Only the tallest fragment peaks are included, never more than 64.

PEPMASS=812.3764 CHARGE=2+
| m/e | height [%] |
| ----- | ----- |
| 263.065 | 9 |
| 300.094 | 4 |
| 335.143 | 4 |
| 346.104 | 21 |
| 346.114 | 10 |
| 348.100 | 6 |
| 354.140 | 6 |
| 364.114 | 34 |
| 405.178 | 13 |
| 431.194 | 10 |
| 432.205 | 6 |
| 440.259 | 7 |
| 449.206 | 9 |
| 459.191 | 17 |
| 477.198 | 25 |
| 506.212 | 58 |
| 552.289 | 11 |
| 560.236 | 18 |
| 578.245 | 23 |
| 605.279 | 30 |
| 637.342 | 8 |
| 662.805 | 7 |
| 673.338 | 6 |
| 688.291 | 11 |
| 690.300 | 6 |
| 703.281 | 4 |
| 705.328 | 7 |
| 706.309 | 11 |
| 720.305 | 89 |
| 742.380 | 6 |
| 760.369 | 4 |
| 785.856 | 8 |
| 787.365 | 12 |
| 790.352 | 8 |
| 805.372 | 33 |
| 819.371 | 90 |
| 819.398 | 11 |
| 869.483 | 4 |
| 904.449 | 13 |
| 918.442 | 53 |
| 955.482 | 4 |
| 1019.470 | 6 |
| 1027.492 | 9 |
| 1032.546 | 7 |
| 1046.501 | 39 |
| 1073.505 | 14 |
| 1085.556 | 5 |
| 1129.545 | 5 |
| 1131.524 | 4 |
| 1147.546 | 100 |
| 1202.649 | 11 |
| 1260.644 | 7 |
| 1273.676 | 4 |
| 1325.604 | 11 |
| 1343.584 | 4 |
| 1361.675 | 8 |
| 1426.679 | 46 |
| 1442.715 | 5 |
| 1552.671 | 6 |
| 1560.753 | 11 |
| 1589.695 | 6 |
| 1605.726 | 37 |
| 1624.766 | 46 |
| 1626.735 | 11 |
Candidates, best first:
  DM(ox)TITQVVDVGNC(cam)R - very strong, 99%
Mods: oxidation on M2 and carbamidomethylation on C13
Theoretical neutral mass: 1622.7392 Da
Share of listed intensity explained: 65%
Bond coverage: 10 of 13
Measured neutral mass: 1622.738 Da
Order not fixed by the main ion series: D1-M2, G11-N12, C13-R14
Peak labels:
mz,ion
263.07,b2
335.14,y2
346.10,b3-H2O
364.11,b3
449.21,a4
459.19,b4-H2O
477.20,b4
506.21,y4
560.24,b5-H2O
578.25,b5
605.28,y5
688.29,b6-H2O
703.28,y6-NH3
706.31,b6
720.31,y6
787.37,b7-H2O
805.37,b7
819.37,y7
904.45,b8
918.44,y8
1019.47,b9
1046.50,y9
1129.55,y10-H2O
1147.55,y10
1260.64,y11
1361.68,y12

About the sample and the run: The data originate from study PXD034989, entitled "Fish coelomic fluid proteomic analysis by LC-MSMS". Proteolysis: trypsin. Spectra from timsTOF Pro.